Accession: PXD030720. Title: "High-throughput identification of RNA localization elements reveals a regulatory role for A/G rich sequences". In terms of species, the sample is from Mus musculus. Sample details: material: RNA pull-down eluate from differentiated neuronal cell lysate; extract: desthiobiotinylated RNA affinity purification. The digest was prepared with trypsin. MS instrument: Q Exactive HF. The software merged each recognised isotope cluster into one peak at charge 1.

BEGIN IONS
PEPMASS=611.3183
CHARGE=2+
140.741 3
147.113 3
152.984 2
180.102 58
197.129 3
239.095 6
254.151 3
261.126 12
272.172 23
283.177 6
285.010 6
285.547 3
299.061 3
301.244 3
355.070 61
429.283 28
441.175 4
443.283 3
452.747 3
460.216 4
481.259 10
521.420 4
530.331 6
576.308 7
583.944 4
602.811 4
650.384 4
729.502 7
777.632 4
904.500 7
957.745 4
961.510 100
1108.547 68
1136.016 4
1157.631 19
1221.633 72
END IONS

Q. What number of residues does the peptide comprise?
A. Residue count: 11.

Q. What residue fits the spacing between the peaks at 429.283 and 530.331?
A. Here the gap is 101.048, a match for threonine (T) with its residue mass of 101.048.

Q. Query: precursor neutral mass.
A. 1220.622 Da, which is the difference m/z − 1.00728 multiplied by 2.

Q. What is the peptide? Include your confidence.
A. IM(+15.99)GPNYTPGKK
Estimated confidence: very high, 99%

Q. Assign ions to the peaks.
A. 147.11 is y1; 197.13 is b2-CH4SO; 254.15 is b3-CH4SO; 261.13 is b2; 283.18 is int. PGK; 429.28 is y4; 452.75 is y8 2+; 481.26 is y9 2+; 530.33 is y5; 602.81 is p-NH3 2+; 961.51 is y9; 1108.55 is y10; 1221.63 is p